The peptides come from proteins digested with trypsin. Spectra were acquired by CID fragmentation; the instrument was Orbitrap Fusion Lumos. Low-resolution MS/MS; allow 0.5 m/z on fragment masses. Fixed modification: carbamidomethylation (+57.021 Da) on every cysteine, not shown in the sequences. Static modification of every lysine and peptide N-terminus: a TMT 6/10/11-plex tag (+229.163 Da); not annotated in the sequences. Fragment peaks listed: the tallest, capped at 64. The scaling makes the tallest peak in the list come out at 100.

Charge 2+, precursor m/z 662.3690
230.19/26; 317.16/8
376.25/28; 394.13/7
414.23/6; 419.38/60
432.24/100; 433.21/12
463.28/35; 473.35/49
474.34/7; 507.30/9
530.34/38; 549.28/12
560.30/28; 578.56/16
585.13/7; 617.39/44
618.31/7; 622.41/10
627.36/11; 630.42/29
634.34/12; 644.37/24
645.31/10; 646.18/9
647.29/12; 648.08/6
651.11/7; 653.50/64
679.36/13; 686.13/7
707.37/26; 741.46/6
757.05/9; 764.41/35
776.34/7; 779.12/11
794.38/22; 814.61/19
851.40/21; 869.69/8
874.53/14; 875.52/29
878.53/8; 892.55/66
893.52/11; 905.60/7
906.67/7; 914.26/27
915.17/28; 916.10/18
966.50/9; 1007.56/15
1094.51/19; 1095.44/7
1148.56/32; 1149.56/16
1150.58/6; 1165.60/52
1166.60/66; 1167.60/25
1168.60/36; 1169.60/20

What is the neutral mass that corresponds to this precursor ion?
1322.723 Da, calculated as (m/z − 1.00728) × 2.

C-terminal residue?
That is lysine (K).

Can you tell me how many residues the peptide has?
It contains 8 residues.

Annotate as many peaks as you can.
{"b1": 317.16, "y1": 376.25, "b2-H2O": 414.23, "b2": 432.24, "b2 isotope": 433.21, "y2": 473.35, "y2 isotope": 474.34, "y3": 530.34, "b3": 560.30, "y4": 617.39, "y4 isotope": 618.31, "precursor-H2O 2+": 653.50, "a4": 679.36, "b4": 707.37, "y5": 764.41, "b5-H2O": 776.34, "b5": 794.38, "b6": 851.40, "y6-H2O": 874.53, "y6-NH3": 875.52, "y6": 892.55, "y6 isotope": 893.52, "y7": 1007.56}

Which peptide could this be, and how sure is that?
SDQFSGPK (prob. 0.99)